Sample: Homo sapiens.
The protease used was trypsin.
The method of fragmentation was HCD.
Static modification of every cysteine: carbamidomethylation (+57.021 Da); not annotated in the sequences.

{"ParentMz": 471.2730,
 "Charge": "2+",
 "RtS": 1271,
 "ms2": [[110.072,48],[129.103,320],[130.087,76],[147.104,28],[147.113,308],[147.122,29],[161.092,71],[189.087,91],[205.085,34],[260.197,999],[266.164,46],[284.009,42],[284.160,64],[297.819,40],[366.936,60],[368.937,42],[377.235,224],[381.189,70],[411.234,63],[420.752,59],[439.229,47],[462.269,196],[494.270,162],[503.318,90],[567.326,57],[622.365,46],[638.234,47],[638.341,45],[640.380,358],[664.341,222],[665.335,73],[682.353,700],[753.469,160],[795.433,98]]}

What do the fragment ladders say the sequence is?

Precursor (2+) at m/z 471.2730: neutral mass 940.531 Da.

y-ion ladder, read starting at the C-terminus, from H2O plus a proton (19.018):
y1 147.113: +128.095 = K
y2 260.197: +113.084 = L/I
y4 503.318: +243.121 = a gap, perhaps D + K, or R + S
y5 640.380: +137.062 = H
y6 753.469: +113.089 = L/I
Between the last y ion and the whole peptide (MH+): 188.07 = a gap, perhaps G + M, or S + T

Reading from the N-terminal end, the b series starts at a proton (1.007):
b2 189.087: +188.080 = a gap, perhaps G + M, or S + T
b4 439.229: +250.142 = a gap, perhaps H + L/I
b5 567.326: +128.097 = K
b6 682.353: +115.027 = D
b7 795.433: +113.080 = L/I
Gap from the last b ion to MH+ - H2O: 128.10 = K

These singly charged ions give only part of the sequence: [188.080 Da]LHKDLK. Leu and Ile weigh the same, so both are written L.

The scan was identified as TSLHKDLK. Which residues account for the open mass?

- TS: calculated 188.080, observed 188.080
Peptide mass: 940.534 Da (calculated).

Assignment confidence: 99%
Ion assignments: 110.072 H immonium, 129.103 y1-H2O, 130.087 y1-NH3, 147.113 y1, 161.092 a2, 189.087 b2, 260.197 y2, 266.164 HK internal, 284.160 b3-H2O, 377.235 y6++, 381.189 HKD internal, 411.234 a4, 420.752 y7++, 439.229 b4, 462.269 parent-H2O++, 494.270 LHKD internal, 503.318 y4, 567.326 b5, 622.365 y5-H2O, 640.380 y5, 664.341 b6-H2O, 665.335 b6-NH3, 682.353 b6, 753.469 y6, 795.433 b7